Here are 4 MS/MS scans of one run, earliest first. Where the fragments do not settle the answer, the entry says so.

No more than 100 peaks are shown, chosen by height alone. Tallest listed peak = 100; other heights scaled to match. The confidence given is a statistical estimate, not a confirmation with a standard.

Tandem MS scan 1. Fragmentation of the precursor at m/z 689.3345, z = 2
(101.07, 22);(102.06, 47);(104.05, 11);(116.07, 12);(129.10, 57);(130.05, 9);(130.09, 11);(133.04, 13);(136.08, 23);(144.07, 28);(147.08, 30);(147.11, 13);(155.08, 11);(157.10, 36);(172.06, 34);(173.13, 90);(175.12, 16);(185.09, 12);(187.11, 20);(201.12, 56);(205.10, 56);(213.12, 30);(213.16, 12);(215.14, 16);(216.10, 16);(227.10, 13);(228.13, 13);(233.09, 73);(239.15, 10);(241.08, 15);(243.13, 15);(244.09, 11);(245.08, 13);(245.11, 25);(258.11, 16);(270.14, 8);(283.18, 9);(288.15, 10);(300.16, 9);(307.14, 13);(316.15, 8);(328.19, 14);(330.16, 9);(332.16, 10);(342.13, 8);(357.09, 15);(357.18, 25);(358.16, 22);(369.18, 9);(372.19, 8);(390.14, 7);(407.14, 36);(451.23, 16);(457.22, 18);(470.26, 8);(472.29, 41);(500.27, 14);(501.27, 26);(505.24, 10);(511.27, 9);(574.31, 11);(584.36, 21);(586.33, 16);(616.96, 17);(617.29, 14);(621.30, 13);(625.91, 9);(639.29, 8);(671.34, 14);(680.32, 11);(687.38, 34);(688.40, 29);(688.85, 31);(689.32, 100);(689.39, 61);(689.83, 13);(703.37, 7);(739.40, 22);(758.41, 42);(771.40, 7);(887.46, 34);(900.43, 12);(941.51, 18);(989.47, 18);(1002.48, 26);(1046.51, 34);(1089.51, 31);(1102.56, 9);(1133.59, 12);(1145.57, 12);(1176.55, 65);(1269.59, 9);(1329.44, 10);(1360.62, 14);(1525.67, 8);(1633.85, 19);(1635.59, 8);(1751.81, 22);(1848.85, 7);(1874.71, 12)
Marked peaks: 233.09 b2, 205.10 a2, 102.06 Imm-E, 1046.51 y10, 147.08 y2, 989.47 b9, 258.11 y3-H2O, 1145.57 y11, 104.05 Imm-M, 574.31 y6, 680.32 parent-H2O++, 332.16 b3, 1102.56 b10, 703.37 y7
Sequence: TMVSQQEKGIEGA
Match confidence: fairly confident, 95%
Other contenders: none close
Bonds covered: 7 of 12
Precursor neutral mass: 1376.654 Da

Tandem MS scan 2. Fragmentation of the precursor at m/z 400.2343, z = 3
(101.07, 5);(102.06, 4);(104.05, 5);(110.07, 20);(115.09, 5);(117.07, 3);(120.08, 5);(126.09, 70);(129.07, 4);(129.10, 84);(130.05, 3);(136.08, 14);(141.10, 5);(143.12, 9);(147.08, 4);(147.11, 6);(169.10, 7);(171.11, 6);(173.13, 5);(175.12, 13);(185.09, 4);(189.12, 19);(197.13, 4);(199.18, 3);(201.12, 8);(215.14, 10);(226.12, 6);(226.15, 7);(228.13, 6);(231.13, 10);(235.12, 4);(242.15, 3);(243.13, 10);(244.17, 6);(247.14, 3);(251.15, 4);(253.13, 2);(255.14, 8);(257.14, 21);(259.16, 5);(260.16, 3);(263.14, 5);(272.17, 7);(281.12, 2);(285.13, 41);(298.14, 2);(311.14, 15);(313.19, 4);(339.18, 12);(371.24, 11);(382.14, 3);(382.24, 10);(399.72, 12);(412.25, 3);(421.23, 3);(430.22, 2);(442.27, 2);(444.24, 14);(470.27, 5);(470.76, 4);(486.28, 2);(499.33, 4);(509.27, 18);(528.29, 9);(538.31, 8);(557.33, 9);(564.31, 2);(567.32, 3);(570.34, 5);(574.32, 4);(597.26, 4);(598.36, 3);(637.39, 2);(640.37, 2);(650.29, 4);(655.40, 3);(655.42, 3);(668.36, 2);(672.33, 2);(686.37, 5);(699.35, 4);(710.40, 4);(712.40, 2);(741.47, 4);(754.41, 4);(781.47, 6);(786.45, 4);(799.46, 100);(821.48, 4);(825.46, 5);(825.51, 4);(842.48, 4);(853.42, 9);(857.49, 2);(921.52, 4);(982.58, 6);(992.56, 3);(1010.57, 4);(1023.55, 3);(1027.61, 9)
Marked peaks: none made
Sequence: unassigned
Precursor neutral mass: 1197.681 Da

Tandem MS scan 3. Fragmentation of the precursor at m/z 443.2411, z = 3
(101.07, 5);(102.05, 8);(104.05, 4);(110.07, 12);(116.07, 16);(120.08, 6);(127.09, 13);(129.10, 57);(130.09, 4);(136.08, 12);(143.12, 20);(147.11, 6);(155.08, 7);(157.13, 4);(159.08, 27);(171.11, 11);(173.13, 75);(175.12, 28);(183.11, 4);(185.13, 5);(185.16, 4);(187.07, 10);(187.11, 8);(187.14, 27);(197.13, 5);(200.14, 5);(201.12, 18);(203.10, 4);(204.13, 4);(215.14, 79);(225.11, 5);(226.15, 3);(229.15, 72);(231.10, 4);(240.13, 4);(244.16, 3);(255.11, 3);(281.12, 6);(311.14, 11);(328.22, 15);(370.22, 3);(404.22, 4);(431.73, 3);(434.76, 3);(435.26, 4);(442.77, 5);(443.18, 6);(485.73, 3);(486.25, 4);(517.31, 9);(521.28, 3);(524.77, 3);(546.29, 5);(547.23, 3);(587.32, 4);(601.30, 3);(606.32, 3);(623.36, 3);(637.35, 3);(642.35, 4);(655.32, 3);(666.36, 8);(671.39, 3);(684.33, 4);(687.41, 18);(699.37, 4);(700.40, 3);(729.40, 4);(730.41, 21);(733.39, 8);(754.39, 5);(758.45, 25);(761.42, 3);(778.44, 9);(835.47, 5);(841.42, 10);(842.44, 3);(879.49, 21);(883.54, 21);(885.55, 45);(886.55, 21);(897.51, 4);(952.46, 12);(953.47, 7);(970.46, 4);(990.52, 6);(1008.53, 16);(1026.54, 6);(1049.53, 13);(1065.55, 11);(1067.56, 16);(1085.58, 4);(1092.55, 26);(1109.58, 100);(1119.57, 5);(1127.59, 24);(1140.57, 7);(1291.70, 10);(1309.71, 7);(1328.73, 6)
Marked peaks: none made
Sequence: no peptide assigned
Precursor neutral mass: 1326.701 Da

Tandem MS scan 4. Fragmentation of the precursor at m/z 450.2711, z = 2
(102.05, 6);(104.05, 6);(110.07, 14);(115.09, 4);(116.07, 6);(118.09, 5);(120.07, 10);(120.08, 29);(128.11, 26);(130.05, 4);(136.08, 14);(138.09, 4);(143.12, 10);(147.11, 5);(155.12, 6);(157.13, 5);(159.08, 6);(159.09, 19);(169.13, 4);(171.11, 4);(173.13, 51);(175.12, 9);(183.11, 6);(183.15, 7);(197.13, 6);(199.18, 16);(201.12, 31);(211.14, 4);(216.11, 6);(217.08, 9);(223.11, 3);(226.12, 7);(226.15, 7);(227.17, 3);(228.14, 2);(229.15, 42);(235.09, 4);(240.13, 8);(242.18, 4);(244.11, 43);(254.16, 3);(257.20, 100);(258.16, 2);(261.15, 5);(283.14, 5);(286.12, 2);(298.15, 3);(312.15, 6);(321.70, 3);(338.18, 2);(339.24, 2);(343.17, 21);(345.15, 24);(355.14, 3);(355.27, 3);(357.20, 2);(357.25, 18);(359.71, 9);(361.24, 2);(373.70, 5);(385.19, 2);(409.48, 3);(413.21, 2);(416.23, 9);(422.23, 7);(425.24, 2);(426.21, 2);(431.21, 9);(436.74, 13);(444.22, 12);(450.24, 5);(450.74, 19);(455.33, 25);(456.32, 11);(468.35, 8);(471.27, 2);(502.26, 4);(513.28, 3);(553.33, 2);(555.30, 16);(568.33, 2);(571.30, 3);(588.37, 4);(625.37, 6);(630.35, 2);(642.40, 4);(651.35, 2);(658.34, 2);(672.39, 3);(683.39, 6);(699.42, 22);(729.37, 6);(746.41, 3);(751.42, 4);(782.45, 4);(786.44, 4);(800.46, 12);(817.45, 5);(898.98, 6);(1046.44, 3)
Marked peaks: 173.13 a2, 229.15 y2, 201.12 b2, 345.15 internal TGW, 699.42 y6, 343.17 internal GWV, 159.09 Imm-W, 357.25 y3, 444.22 b4, 800.46 y7, 456.32 y4, 416.23 a4, 240.13 b3-H2O, 625.37 y5-NH3, 183.11 b2-H2O, 642.40 y5, 211.14 y2-H2O, 782.45 y7-H2O, 321.70 y5++, 339.24 y3-H2O, 471.27 internal GWVK, 426.21 b4-H2O
Sequence: VTGWVKPI
Match confidence: confident, 98%
Other contenders: none close
Bonds covered: 6 of 7
Precursor neutral mass: 898.528 Da

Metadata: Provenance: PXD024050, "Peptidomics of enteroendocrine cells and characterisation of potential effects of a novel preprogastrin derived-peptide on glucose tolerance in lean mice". Sample: Mus musculus. A protease was not used on the sample before the peptides were measured. Mass spectrometer used: Q Exactive.